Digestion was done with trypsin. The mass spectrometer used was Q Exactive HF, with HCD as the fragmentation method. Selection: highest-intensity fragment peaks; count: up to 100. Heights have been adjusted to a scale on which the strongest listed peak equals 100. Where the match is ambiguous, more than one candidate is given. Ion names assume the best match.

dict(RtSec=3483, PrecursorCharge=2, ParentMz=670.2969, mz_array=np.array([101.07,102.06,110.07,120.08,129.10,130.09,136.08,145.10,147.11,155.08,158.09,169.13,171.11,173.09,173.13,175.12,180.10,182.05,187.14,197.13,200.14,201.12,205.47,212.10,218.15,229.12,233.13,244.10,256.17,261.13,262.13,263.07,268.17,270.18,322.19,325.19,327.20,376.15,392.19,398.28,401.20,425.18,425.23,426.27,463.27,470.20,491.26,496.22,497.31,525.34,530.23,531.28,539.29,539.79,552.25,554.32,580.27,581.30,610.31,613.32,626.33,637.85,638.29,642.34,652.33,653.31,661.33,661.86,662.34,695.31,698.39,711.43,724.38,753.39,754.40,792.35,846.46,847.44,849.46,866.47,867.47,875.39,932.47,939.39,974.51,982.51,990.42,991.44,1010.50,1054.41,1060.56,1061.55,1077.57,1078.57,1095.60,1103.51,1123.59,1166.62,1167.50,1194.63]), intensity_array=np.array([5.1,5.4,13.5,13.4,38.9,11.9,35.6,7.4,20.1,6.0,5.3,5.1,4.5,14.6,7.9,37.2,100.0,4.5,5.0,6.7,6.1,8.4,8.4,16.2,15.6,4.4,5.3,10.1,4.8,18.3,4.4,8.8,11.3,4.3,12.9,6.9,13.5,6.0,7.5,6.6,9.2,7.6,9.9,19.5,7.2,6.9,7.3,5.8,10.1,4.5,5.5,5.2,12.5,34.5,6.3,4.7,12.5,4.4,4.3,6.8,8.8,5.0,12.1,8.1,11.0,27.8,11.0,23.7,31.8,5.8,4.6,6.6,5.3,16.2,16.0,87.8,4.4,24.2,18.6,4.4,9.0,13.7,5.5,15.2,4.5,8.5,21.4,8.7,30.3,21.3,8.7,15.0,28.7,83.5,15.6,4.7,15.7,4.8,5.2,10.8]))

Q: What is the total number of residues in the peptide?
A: 11 amino acid residues.

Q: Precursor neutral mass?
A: Using (m/z − 1.00728) × 2, the mass is 1338.579 Da.

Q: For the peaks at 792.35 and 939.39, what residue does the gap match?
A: A residue mass of 147.04, that of methionine (M) with oxidation, matches the observed gap of 147.04.

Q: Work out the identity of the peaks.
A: y1+ +R = 175.12, y2+ +F = 322.19, y4+ +EE = 580.27, y5+ +D = 695.31, y6+ +P = 792.35, y7+ +M[Oxidation] = 939.39, y7++ = 470.20, y8+ +D = 1054.41, y9+ +L = 1167.50, b2+ +AT = 173.09, b4+ +LD = 401.20, y1-NH3+ = 158.09, y7-CH4SO+ = 875.39, y8-CH4SO+ = 990.42, y9-CH4SO+ = 1103.51, b2-H2O+ = 155.08, b3-H2O+ = 268.17, b5-H2O+ = 530.23, a2+ = 145.10, precursor-CH4SO++ = 638.29, internal LDM[Oxidation] = 376.15, imm. E = 102.06, imm. F = 120.08

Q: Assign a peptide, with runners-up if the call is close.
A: ATLDM[Oxidation]PDEEFR
Probability correct: 99%

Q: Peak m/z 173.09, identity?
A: Ion b2+ is the peak at m/z 173.09: the first 2 residues (AT), charge 1+.

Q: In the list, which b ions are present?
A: b2 and b4.

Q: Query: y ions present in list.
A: y1, y2, y4, y5, y6, y7, y8 and y9.

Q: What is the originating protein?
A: UPF0488 protein C8orf33 (C8orf33, Q9H7E9), residues 215 to 225.